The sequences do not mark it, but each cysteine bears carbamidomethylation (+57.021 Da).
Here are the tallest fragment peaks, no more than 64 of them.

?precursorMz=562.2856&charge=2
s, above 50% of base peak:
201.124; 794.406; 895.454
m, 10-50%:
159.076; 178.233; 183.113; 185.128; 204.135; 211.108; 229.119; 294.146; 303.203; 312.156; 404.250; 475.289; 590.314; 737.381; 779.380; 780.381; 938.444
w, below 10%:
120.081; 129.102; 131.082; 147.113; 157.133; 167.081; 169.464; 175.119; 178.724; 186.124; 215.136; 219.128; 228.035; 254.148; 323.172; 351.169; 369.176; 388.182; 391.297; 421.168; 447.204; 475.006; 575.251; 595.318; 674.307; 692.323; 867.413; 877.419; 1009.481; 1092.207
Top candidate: EVTGFDATVGK
Posterior probability: 0.99
Chemical formula: C49H78N12O18; Theoretical neutral mass: 1122.5557 Da; Intensity explained: 71%; Backbone bonds with an ion: 9 of 10; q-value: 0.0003; Protein: Spectrin beta chain, non-erythrocytic 1 isoform X1 (LOC113507246, A0A7E5WZP3); Taxon: Trichoplusia ni; Order not shown by the fragments: E1-V2
Peak identities:
- 201.124: a2
- 895.454: y9
- 794.406: y8
- 590.314: y6
- 737.381: y7
- 204.135: y2
- 475.289: y5
- 159.076: int. TG
- 229.119: b2
- 303.203: y3
- 211.108: b2-H2O
- 404.250: y4
- 312.156: b3-H2O
- 129.102: y1-H2O
- 369.176: b4-H2O
- 120.081: F immonium
- 147.113: y1
- 131.082: int. TG-CO
- 186.124: y2-H2O

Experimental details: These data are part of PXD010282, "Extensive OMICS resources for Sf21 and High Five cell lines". Species in the dataset: Spodoptera frugiperda and Trichoplusia ni. Sample conditions: strain: High Five; material: cells; extract: tryptic peptides, high pH reversed-phase prefractionated; method: MaxQuant Andromeda peak list, HCD FTMS. Proteolysis was carried out with trypsin. Multiply charged fragments may be listed at their singly charged m/z, since the data were charge-deconvoluted.